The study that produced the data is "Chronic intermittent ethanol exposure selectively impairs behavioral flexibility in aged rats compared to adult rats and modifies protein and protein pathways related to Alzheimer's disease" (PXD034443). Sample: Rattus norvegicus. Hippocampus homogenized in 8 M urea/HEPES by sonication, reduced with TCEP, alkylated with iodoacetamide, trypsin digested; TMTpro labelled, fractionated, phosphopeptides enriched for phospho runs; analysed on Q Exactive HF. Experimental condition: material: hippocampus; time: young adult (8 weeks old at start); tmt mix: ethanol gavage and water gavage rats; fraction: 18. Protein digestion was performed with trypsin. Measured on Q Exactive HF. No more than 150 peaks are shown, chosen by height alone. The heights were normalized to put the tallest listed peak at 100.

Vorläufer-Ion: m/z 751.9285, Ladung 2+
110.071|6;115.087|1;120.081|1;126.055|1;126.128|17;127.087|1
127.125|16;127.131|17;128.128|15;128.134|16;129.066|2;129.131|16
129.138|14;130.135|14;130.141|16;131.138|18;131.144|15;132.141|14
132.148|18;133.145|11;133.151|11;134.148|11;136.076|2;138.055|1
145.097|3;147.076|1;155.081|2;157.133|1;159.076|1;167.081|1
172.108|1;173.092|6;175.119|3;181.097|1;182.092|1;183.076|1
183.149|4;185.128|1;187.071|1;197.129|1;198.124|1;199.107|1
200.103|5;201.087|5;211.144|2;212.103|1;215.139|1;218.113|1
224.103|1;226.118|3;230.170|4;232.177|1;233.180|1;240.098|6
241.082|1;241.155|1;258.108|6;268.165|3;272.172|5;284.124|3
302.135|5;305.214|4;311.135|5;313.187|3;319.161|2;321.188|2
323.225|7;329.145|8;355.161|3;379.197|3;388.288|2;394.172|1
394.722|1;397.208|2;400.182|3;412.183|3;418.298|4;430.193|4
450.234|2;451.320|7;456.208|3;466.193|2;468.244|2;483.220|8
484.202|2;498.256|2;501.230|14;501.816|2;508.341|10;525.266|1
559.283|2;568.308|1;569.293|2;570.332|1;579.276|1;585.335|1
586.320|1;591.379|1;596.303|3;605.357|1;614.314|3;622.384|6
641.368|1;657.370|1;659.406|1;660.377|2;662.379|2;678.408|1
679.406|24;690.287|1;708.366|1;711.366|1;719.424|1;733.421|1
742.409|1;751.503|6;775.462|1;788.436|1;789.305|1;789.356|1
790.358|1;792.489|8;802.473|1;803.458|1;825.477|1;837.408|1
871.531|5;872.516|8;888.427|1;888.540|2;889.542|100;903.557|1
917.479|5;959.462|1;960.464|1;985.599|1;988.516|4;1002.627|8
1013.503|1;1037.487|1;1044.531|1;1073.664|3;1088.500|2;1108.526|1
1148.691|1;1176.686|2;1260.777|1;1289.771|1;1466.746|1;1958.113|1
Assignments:
  451.320 y1
  508.341 y2
  622.384 y3
  679.406 y4
  792.489 y5
  889.542 y6
  1002.627 y7
  501.816 y7²⁺
  1073.664 y8
  173.092 b2
  302.135 b3
  430.193 b4
  501.230 b5
  614.314 b6
  711.366 b7
  605.357 y3-NH3
  662.379 y4-NH3
  775.462 y5-NH3
  872.516 y6-NH3
  985.599 y7-NH3
  657.370 y10-NH3²⁺
  155.081 b2-H2O
  284.124 b3-H2O
  412.183 b4-H2O
  483.220 b5-H2O
  484.202 b5-NH3
  596.303 b6-H2O
  145.097 a2
  586.320 a6
  157.133 internal AL-CO
  172.108 internal QA-CO
  183.076 internal AE-H2O
  183.149 internal LP-CO
  185.128 internal AL
  200.103 internal QA
  201.087 internal AE
  211.144 internal LP
  240.098 internal EQ-H2O
  258.108 internal EQ
  268.165 internal PLG
  311.135 internal AEQ-H2O
  313.187 internal QAL
  329.145 internal AEQ
  400.182 internal AEQA
  305.214 tag ion
  126.128 reporter ion
  127.125 reporter ion
  127.131 reporter ion
  128.128 reporter ion
  128.134 reporter ion
  129.131 reporter ion
  129.138 reporter ion
  130.135 reporter ion
  130.141 reporter ion
  131.138 reporter ion
  131.144 reporter ion
  132.141 reporter ion
  132.148 reporter ion
  133.145 reporter ion
  133.151 reporter ion
  134.148 reporter ion
Peptide: TAEQALPLGNGK(+304.21)
Conf.: high, 99%
Modifications: a TMTpro tag on K12; Chemical formula: C59[13C]7H112N16[15N]2O21; Calculated mass: 1501.8425 Da; Precursor mass error: -0.0 ppm; Backbone bonds with an ion: 10 of 11; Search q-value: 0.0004; Protein: Sodium- and chloride-dependent GABA transporter 3 (Slc6a11, P31647); Residues: 2-13; Taxon: Rattus norvegicus; Stretches of unproven order: T1-A2